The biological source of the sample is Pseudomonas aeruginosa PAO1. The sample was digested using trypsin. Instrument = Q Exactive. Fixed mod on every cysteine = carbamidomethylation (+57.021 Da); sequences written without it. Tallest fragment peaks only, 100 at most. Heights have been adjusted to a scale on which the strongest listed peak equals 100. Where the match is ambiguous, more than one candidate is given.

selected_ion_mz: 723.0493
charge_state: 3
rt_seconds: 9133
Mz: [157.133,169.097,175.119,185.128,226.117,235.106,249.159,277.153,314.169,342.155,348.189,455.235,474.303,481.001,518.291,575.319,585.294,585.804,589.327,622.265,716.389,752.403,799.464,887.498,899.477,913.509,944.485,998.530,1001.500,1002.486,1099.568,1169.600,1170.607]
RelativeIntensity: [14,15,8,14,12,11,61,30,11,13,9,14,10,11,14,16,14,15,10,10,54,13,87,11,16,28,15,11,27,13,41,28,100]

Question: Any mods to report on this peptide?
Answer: Modifications to report: none.

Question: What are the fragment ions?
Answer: 348.19: y3 +SNK; 518.29: y5 +GI; 716.39: y7 +PT; 944.49: y9 +PM; 1001.50: y10 +G; 1169.60: y12 +PA; 585.29: y12++; 913.51: y18++; 342.16: b3 +FGH; 455.24: b4 +L; 752.40: b7 +PTV; 899.48: b8 +F; 998.53: b9 +V; 1002.49: b20-NH3++; 226.12: int. PAG

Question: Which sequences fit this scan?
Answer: FGHLPTVFVPAGPMPTGISNK 0.99
Probable second peptide in the scan: LYAGENPLDVLSR/2 at m/z 723.88, with 175.12: y1; 277.15: b2; 474.30: y4; 589.33: y5; 799.46: y7; 1099.57: y10; 1170.61: y11